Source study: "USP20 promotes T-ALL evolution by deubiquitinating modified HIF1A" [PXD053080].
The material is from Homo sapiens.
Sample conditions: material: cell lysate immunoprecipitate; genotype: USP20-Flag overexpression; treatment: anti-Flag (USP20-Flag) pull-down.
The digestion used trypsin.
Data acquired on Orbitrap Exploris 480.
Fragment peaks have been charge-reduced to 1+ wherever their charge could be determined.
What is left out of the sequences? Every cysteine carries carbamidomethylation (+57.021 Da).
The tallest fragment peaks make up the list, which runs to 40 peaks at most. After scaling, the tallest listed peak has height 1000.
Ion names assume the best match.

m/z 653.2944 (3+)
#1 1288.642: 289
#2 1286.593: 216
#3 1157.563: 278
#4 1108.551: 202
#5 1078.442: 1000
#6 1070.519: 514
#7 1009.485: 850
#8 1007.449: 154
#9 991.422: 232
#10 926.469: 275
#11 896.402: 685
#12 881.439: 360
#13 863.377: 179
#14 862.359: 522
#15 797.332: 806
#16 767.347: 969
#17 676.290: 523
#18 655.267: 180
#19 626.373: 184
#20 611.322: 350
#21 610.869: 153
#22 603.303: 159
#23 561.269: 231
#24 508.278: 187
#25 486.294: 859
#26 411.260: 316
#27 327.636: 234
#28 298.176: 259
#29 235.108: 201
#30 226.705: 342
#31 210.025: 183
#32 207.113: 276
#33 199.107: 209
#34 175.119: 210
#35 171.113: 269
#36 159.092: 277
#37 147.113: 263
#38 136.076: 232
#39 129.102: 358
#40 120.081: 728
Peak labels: [(159.092, "immonium W"), (175.119, "y1+"), (327.636, "b5++"), (561.269, "y4+"), (676.290, "y5+"), (767.347, "b6+"), (862.359, "y6+"), (991.422, "y7+"), (1078.442, "y8+"), (1286.593, "y10-H2O+")]
Peptide: HVCQEIISEWDEQER - 99%
Modifications: only the fixed ones; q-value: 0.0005; Taxon: Homo sapiens; Observed mass: 1956.861 Da